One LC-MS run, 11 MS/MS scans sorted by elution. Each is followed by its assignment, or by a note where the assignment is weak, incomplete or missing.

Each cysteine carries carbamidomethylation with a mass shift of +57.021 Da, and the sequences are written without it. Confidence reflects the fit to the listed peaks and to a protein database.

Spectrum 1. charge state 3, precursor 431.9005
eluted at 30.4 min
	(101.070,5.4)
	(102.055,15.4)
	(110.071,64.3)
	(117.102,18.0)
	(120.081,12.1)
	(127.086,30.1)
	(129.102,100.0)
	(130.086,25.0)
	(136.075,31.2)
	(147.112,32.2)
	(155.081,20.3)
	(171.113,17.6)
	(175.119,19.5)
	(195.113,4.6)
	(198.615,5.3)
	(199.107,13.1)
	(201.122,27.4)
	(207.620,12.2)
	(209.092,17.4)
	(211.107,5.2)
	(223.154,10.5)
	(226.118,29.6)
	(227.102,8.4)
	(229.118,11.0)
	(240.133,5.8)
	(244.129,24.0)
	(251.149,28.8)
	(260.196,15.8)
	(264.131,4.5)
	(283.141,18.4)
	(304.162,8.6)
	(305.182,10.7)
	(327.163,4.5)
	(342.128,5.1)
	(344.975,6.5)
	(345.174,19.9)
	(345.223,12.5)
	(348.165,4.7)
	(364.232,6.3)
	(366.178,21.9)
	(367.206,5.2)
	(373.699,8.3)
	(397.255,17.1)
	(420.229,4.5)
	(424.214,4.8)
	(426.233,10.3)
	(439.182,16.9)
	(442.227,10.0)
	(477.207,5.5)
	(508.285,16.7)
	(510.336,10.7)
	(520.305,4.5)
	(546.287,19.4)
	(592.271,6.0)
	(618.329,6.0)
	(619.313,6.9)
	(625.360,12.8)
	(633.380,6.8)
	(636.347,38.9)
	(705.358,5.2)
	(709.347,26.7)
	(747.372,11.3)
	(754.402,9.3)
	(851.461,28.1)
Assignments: {"immonium E": 102.06, "immonium H": 110.07, "y1-H2O": 129.10, "y1-NH3": 130.09, "y1": 147.11, "b2-H2O": 226.12, "b2-NH3": 227.10, "b2": 244.13, "y2": 260.20, "b3-H2O": 327.16, "PED internal": 342.13, "b3": 345.17, "LHL internal": 364.23, "DLH internal": 366.18, "y3": 397.26, "b4-H2O": 424.21, "y7++": 426.23, "PPED internal": 439.18, "b4": 442.23, "y4": 510.34, "PEDLH internal": 592.27, "y5": 625.36, "PEDLHL internal": 705.36, "y6": 754.40, "y7": 851.46}
Peptide: DKTPPEDLHLK picked at isotope +1
Certainty: 99%
Chemical formula: C57H93N15O19 | Backbone bonds with an ion: 9 of 10 | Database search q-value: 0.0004 | Source protein: Uncharacterized protein (HMPREF9195_00673, A0AA87NUT8) | Location: 60-70

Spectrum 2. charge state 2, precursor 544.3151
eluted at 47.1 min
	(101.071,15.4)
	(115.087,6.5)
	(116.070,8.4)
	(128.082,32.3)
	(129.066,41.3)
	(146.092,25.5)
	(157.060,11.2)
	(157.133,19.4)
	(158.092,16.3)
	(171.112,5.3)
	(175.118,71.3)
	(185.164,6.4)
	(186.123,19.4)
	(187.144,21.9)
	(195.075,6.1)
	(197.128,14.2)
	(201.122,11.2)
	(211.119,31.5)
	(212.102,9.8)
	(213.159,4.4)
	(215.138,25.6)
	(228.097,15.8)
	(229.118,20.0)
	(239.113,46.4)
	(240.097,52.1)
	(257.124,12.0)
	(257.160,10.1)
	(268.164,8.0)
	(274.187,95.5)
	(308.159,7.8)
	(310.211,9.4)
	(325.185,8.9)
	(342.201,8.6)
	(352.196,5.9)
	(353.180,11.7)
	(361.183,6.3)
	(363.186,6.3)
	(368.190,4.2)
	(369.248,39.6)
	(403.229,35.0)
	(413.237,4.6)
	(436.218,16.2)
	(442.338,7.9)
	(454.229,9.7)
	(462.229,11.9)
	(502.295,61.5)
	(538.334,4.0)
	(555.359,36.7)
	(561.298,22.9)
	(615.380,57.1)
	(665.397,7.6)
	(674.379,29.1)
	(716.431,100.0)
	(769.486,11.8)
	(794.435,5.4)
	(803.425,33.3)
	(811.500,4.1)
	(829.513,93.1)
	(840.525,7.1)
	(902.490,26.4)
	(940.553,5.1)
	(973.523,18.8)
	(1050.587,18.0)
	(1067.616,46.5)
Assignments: {"a2": 157.13, "y1-NH3": 158.09, "y1": 175.12, "y3": 361.18, "b4": 413.24, "y4": 462.23, "y5": 561.30, "y6": 674.38, "y7": 803.43, "y8": 902.49, "y9": 973.52}
Peptide: IAVELVTGER picked at isotope +1
Certainty: 90%
Chemical formula: C47H83N13O16 | Backbone bonds with an ion: 8 of 9 | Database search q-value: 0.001 | Source protein: Lon protease (lon, A0AA87NS96) | Location: 588-597

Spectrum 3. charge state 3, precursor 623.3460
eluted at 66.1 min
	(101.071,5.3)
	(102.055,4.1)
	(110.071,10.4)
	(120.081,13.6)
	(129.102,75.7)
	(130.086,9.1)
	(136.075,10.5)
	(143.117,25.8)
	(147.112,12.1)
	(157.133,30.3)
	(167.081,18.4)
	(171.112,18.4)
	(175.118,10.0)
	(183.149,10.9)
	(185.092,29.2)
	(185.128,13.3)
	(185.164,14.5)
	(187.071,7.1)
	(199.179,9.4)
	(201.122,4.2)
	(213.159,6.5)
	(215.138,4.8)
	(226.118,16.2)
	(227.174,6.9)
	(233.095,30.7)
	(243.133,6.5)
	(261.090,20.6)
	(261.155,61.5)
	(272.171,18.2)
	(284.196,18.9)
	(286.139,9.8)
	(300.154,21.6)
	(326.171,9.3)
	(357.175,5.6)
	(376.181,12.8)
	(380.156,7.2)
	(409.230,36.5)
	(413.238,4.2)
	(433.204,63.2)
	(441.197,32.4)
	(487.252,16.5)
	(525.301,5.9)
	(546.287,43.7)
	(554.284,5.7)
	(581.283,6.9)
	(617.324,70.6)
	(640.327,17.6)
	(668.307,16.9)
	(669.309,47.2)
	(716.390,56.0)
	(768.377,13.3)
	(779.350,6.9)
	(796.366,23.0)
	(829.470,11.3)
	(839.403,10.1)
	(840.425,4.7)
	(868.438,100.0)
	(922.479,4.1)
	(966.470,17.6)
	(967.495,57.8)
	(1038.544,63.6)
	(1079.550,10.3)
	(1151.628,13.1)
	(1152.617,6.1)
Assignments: {"y1-H2O": 129.10, "y1-NH3": 130.09, "VA-CO internal": 143.12, "y1": 147.11, "AI-CO internal": 157.13, "VA internal": 171.11, "AI internal": 185.13, "IV-CO internal": 185.16, "IV internal": 213.16, "y2": 261.16, "VAI internal": 284.20, "DVA internal": 286.14, "PLD internal": 326.17, "AIGD internal": 357.18, "y3": 376.18, "y4": 433.20, "PLDD internal": 441.20, "b5": 525.30, "y5": 546.29, "PLDDI internal": 554.28, "y6": 617.32, "b6": 640.33, "PLDDID internal": 669.31, "y7": 716.39, "y8": 829.47, "b8": 868.44, "b9": 967.50, "b10": 1038.54, "b11": 1151.63}
Peptide: KAPLDDIDVAIVAIGDNK picked at isotope +1
Certainty: 99%
Chemical formula: C82H139N21O28 | Backbone bonds with an ion: 12 of 17 | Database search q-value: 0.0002 | Source protein: Trk system potassium uptake protein TrkA (HMPREF9195_02003, A0AA87NKG9) | Location: 63-80

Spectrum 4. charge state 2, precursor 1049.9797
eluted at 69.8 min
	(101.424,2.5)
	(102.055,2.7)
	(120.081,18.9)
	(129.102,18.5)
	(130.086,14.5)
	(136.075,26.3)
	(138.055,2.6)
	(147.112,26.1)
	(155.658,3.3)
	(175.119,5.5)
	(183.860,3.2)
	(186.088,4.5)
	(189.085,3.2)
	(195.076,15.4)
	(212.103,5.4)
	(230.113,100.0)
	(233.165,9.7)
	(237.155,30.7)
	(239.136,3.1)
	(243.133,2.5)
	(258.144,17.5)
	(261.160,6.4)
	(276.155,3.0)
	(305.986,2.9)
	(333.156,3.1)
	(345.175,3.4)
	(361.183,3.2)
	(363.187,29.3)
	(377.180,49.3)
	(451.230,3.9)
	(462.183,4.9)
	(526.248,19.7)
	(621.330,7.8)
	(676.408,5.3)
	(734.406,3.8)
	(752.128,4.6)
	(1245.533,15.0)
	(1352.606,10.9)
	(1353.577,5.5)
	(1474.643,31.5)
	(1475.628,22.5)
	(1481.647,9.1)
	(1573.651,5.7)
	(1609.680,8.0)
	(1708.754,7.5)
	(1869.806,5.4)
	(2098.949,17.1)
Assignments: {"immonium E": 102.06, "immonium F": 120.08, "y1-H2O": 129.10, "y1-NH3": 130.09, "immonium Y": 136.08, "y1": 147.11, "b2-H2O": 212.10, "b2": 230.11, "FI-CO internal": 233.17, "IE internal": 243.13, "y2-H2O": 258.14, "FI internal": 261.16, "y2": 276.16, "y3-H2O": 345.18, "y3": 363.19, "b3": 377.18, "y4": 526.25, "y11": 1352.61, "b12": 1474.64, "y13": 1609.68, "precursor": 2098.95}
Peptide: TQFIEQFINESDVYSEK plus a sodium ion in place of a proton (+21.982 Da), site not determined
Certainty: 90%
Source protein: Arginine deiminase (arcA, A0AA87TEY8) | Location: 83-99

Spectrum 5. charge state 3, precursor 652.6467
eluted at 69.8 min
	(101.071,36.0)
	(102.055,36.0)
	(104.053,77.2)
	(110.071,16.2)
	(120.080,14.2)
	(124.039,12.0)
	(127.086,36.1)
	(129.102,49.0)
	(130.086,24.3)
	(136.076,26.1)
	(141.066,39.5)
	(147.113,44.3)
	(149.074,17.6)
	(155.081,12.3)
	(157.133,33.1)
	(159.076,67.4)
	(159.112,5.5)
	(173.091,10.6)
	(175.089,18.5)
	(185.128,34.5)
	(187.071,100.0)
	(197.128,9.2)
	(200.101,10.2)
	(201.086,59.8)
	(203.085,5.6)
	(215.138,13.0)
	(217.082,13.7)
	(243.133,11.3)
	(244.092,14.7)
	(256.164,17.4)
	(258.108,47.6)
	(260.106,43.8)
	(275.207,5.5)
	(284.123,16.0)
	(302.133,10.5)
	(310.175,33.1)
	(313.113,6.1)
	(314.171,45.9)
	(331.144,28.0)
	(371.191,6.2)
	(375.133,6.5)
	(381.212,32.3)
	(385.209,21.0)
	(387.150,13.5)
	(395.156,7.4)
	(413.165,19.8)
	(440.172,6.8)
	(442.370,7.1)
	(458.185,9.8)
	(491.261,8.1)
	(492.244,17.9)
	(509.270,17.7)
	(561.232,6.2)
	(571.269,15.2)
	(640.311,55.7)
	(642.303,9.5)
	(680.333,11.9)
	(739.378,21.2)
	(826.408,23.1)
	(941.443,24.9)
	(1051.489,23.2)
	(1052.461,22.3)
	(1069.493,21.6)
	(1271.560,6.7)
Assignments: {"immonium Q": 101.07, "immonium E": 102.06, "immonium M": 104.05, "y1-H2O": 129.10, "y1-NH3": 130.09, "immonium Y": 136.08, "y1": 147.11, "LA-CO internal": 157.13, "a2": 159.08, "EA-CO internal": 173.09, "AM-CO internal": 175.09, "LA internal": 185.13, "b2": 187.07, "QA internal": 200.10, "EA internal": 201.09, "AM internal": 203.09, "EL-CO internal": 215.14, "EL internal": 243.13, "QD internal": 244.09, "AIA internal": 256.16, "b3": 258.11, "MQ internal": 260.11, "DSV-H2O internal": 284.12, "DSV internal": 302.13, "y2": 310.18, "AEL internal": 314.17, "AMQ internal": 331.14, "MQD internal": 375.13, "y3": 381.21, "AELA internal": 385.21, "b4": 387.15, "y4-H2O": 491.26, "y4-NH3": 492.24, "y4": 509.27, "b6": 571.27, "y5": 640.31, "y6": 739.38, "y7": 826.41, "y8": 941.44, "y9-H2O": 1051.49, "y9-NH3": 1052.46, "y9": 1069.49, "y11": 1271.56}
Peptide: GEAELAIAMQDSVMQAYK picked at isotope +1
Certainty: 99%
Chemical formula: C83H135N21O29S2 | Backbone bonds with an ion: 14 of 17 | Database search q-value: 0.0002 | Source protein: TAXI family TRAP transporter solute receptor (HMPREF9195_02351, A0AA87TDX4) | Location: 91-108

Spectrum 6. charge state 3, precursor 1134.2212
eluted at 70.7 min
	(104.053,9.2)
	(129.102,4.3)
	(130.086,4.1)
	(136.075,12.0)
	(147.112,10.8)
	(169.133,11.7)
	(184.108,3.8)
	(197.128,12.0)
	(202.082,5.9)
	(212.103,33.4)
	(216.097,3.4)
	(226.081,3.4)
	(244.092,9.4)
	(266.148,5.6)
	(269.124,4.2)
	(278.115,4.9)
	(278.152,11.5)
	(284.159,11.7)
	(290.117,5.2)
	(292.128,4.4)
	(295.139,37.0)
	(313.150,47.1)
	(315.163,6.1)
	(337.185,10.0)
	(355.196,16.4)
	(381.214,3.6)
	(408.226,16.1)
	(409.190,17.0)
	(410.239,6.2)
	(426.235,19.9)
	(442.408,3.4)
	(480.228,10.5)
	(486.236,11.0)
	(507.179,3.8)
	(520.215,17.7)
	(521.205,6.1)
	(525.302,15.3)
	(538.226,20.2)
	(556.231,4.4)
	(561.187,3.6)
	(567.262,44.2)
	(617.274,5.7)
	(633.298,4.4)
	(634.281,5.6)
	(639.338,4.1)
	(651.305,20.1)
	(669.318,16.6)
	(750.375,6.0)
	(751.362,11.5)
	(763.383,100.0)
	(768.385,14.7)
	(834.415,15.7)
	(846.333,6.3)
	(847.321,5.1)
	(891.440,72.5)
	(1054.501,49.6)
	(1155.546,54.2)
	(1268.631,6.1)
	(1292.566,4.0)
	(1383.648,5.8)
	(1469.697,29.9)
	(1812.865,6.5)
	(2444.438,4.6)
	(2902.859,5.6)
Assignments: {"immonium M": 104.05, "y1-H2O": 129.10, "y1-NH3": 130.09, "immonium Y": 136.08, "y1": 147.11, "PV-CO internal": 169.13, "PV internal": 197.13, "SN internal": 202.08, "a2": 216.10, "b2-H2O": 226.08, "b2": 244.09, "PVS-H2O internal": 266.15, "NY internal": 278.12, "y2": 278.15, "PVS internal": 284.16, "SAM internal": 290.12, "YQ internal": 292.13, "ISN internal": 315.16, "APVS internal": 355.20, "y3": 409.19, "y4": 480.23, "PVSAM internal": 486.24, "y5": 567.26, "PVSAMM internal": 617.27, "y7": 763.38, "y8": 834.42, "y9": 891.44, "y10": 1054.50, "y11": 1155.55, "y12": 1268.63, "y14": 1469.70}
Peptide: ENP[Oxidation]NTIVVAGGDNYQGTAISNLTYGAPVSAMMK picked at isotope +1
Certainty: 90%
Chemical formula: C145H231N39O51S2 | Backbone bonds with an ion: 13 of 32 | Source protein: 5'-Nucleotidase C-terminal domain-containing protein (HMPREF9195_01411, A0AA87NRB0) | Location: 89-121

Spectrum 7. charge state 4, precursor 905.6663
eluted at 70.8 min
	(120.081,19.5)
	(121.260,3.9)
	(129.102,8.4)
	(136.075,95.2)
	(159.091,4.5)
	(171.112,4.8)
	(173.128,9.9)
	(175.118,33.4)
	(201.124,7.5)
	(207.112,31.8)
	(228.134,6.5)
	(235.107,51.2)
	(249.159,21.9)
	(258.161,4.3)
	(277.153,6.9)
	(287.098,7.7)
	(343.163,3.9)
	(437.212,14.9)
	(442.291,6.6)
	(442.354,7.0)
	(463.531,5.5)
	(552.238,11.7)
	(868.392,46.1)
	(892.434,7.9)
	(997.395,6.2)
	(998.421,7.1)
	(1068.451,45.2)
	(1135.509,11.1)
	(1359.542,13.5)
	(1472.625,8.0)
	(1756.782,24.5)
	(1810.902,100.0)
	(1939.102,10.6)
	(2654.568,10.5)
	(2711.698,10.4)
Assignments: {"immonium F": 120.08, "immonium Y": 136.08, "AV internal": 171.11, "IS-CO internal": 173.13, "y1": 175.12, "IS internal": 201.12, "a2": 207.11, "NI internal": 228.13, "b2": 235.11, "NN[Deamidated]G internal": 287.10, "y3": 437.21, "y4": 552.24, "y7": 868.39, "b8": 892.43, "b10": 1135.51, "y11": 1359.54, "y12": 1472.63, "y15": 1756.78}
Peptide: YAVSDLKDENISIADNN[Deamidated]GNILNDFDGMKDFDR
Certainty: 75%
Competing matches: YAVSDLKDENISIADN[Deamidated]NGNILNDFDGMKDFDR (prob. 10%)
Source protein: Flagellar M-ring protein FliF (HMPREF9195_02248, A0AA87TE27) | Location: 204-235

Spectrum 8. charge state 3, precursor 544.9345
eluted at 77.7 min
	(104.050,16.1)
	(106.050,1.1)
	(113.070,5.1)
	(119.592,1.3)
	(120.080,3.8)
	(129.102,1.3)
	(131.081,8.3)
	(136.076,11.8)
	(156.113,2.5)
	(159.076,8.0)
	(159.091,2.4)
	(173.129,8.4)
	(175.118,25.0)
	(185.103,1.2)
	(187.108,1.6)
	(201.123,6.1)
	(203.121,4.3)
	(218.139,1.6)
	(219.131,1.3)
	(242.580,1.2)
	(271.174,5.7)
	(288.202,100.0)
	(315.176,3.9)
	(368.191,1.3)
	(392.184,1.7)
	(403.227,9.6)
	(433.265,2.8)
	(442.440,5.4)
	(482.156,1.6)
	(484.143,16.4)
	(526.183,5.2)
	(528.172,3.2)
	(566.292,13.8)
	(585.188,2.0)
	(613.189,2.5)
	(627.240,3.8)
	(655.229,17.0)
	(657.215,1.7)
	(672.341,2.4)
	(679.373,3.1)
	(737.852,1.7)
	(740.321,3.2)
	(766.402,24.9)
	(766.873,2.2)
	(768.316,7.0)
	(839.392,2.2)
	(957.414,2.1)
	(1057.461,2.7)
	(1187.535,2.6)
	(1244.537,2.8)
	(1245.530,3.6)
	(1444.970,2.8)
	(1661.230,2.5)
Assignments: {"immonium M": 104.05, "a2": 131.08, "immonium Y": 136.08, "b2": 159.08, "SL-CO internal": 173.13, "y1": 175.12, "VS internal": 187.11, "SL internal": 201.12, "y2-NH3": 271.17, "y2": 288.20, "y3": 403.23, "b5": 526.18, "y4": 566.29, "a6": 627.24, "b6": 655.23, "y11++": 672.34, "y5": 679.37, "y12++": 737.85, "a7": 740.32, "y6": 766.40, "b7": 768.32}
Peptide: TGMVDEIVSLYDIR and a sodium ion in place of a proton (+21.982 Da), position not fixed by the fragments
Certainty: 90%
Source protein: Glutaconyl-CoA decarboxylase subunit alpha (HMPREF9195_01433, A0AA87TER5) | Location: 534-547

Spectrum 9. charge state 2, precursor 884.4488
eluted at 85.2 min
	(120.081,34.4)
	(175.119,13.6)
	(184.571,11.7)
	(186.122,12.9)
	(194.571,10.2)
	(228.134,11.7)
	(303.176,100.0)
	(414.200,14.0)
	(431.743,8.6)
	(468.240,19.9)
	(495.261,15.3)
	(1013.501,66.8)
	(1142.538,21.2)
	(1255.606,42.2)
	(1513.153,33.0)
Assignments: {"immonium F": 120.08, "y1": 175.12, "LN internal": 228.13, "y3": 303.18, "b4": 414.20, "b5-H2O": 495.26, "y9": 1013.50, "y10": 1142.54}
Peptide: EGLNVIEFFISTN[Deamidated]GAR
Certainty: 90%
Chemical formula: C79H122N20O26 | Backbone bonds with an ion: 5 of 15 | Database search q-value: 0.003

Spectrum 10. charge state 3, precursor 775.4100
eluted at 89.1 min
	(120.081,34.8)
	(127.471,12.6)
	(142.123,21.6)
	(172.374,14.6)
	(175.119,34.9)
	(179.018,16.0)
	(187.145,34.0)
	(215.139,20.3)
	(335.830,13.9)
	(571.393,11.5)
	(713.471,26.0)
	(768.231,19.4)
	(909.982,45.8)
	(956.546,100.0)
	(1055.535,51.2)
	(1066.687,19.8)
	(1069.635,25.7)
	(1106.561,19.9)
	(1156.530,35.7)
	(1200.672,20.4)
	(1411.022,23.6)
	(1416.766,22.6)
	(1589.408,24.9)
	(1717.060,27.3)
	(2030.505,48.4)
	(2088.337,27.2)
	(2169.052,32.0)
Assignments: {"immonium F": 120.08, "y1": 175.12, "a2": 187.15, "b2": 215.14, "y5": 571.39, "y7": 713.47, "y18++": 909.98, "y9": 956.55, "y21++": 1055.54, "y10": 1069.64, "b12": 1156.53}
Peptide: ITSGFSGADLANVINEAALLAVR, carrying a sodium ion in place of a proton (+21.982 Da) at an undetermined site
Certainty: 40%

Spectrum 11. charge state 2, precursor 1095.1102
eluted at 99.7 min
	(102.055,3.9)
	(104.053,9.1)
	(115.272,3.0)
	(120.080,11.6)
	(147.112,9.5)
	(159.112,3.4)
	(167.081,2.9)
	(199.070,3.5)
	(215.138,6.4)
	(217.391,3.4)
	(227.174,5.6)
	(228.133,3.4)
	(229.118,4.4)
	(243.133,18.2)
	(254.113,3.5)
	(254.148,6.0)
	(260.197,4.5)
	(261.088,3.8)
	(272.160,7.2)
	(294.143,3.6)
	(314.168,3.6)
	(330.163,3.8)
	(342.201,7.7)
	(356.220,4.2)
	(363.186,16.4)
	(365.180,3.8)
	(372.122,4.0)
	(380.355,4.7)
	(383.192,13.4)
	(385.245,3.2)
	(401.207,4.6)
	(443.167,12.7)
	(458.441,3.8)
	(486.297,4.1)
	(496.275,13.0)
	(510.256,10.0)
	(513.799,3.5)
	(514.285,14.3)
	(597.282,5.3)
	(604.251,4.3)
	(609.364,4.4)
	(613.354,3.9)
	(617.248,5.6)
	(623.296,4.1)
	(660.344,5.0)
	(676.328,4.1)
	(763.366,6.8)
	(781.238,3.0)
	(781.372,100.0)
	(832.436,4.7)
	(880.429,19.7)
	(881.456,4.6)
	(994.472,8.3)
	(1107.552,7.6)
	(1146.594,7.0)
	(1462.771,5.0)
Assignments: {"a1": 102.06, "immonium F": 120.08, "y1": 147.11, "a2": 215.14, "LL internal": 227.17, "LN internal": 228.13, "VE internal": 229.12, "b2": 243.13, "LSA-H2O internal": 254.15, "LSA internal": 272.16, "b3": 330.16, "LVE internal": 342.20, "y3": 363.19, "b4-H2O": 383.19, "LSAL internal": 385.25, "b4": 401.21, "b5-H2O": 496.28, "y4": 510.26, "b5": 514.29, "y5": 597.28, "b6-H2O": 609.36, "y7-H2O": 763.37, "y7": 781.37, "y8": 880.43, "y9": 994.47, "y10": 1107.55, "y13": 1462.77}
Peptide: ELSALLVELLLNVPSSFSEK picked at isotope +1
Certainty: 99%
Chemical formula: C100H166N22O32 | Backbone bonds with an ion: 13 of 19 | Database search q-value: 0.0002 | Source protein: GumN family protein (HMPREF9195_02336, A0AA87TDW6) | Location: 242-261

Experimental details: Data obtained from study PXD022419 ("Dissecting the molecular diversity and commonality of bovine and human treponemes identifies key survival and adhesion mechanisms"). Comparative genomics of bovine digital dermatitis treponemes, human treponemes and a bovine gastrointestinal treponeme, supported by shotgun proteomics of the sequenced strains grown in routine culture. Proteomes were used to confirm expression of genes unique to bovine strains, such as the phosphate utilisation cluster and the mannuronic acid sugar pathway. Sample conditions: material: cell pellet. Enzymatic digestion was performed using trypsin. These spectra were measured on Q Exactive.